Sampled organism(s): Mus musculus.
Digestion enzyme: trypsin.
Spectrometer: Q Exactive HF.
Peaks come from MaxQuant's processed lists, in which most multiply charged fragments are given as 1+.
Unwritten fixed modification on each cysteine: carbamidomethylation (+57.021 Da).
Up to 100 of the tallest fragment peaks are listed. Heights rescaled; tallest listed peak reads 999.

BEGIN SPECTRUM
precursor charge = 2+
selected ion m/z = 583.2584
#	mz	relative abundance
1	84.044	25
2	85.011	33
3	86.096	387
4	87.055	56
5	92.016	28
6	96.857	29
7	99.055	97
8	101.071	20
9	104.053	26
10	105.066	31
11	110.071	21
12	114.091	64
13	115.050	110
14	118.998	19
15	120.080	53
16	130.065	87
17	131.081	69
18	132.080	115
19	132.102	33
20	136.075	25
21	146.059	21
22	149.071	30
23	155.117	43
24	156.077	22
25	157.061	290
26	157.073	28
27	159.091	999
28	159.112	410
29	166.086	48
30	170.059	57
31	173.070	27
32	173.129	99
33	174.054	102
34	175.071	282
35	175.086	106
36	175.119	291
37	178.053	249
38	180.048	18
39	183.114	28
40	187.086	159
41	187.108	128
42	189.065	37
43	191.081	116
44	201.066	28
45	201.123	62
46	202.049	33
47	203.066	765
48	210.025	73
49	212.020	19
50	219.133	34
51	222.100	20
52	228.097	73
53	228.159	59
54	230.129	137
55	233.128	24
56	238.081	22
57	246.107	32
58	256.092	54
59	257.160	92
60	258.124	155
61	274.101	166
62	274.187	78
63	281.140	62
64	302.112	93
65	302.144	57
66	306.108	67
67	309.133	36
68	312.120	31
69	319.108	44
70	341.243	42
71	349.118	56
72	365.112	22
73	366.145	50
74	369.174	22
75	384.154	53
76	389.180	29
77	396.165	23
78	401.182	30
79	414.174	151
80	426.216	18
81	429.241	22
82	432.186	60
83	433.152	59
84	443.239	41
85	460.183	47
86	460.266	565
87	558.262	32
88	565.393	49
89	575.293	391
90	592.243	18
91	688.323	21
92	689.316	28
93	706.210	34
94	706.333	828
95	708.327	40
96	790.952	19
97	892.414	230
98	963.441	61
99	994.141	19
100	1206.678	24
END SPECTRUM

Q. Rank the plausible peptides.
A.
1. SDAWMDWVR (very strong, 99%)

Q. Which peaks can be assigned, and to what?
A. immonium W 159.091, y5 706.333, b2 203.066, y3 460.266, y4 575.293, y1 175.119, a2 175.071, y6 892.414, b3 274.101, AW internal 258.124, AW-CO internal 230.129, DW internal 302.112, y2-NH3 257.160, y2 274.187, y7 963.441, a4 432.186, WMD internal 433.152, b3-H2O 256.092, b4 460.183, y3-NH3 443.239, a3 246.107, y4-NH3 558.262, DWV internal 401.182, immonium M 104.053, y5-H2O 688.323